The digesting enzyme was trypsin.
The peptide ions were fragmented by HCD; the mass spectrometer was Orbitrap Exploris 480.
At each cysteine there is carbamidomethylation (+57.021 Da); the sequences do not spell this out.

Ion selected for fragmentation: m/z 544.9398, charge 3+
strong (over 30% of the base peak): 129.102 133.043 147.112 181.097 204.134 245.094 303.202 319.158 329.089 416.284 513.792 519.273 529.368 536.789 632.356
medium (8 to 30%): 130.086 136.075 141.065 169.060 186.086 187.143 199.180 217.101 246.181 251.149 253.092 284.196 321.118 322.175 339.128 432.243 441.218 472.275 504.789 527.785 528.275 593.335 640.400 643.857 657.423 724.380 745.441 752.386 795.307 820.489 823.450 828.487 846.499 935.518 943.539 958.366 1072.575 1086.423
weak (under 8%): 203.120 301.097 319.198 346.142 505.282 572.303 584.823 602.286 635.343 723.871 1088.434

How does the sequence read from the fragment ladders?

Precursor m/z = 544.9398, charge = 3+, neutral mass = 1631.798 Da.

Take water plus a proton (19.018) as the start and read the y series from the C-terminus:
y1 147.112: +128.094 = K
y2 246.181: +99.069 = V
y3 303.202: +57.021 = G
y4 416.284: +113.082 = L/I
y5 529.368: +113.084 = L/I
y6 657.423: +128.055 = Q
y7 820.489: +163.066 = Y
y8 935.518: +115.029 = D
y9 1072.575: +137.057 = H
The gap from the last y ion to the whole peptide (MH+) is 560.23, which corresponds to an open gap

Result: [gap 560.23]HDYQLLGVK, incomplete where a mass is shown. Mass does not tell L from I, so L stands for either.

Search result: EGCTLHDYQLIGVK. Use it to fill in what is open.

The gap of 560.23 is EGC(+57.02)TL, calculated 560.226.
Total: 1631.798 Da calculated, 1631.798 Da from the precursor.

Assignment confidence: 99%
Assignments: y9 2+ (536.789); y1 (147.112); y3 (303.202); y1-H2O (129.102); b3-H2O (329.089); immonium C(cam) (133.043); y4 (416.284); y5 (529.368); immonium Y (136.075); b2-H2O (169.060); y8 (935.518); y11 2+ (643.857); y1-NH3 (130.086); b7-H2O (795.307); y9-NH3 2+ (528.275); b8-H2O (958.366); b9-H2O (1086.423); LIG internal (284.196); y13 2+ (752.386); y7 (820.489); y6 (657.423); y10 2+ (593.335); y2 (246.181); HD internal (253.092); y6-NH3 (640.400); y9 (1072.575); LH internal (251.149); y9-H2O 2+ (527.785); y11-NH3 2+ (635.343); y10-NH3 2+ (584.823); y12 2+ (723.871)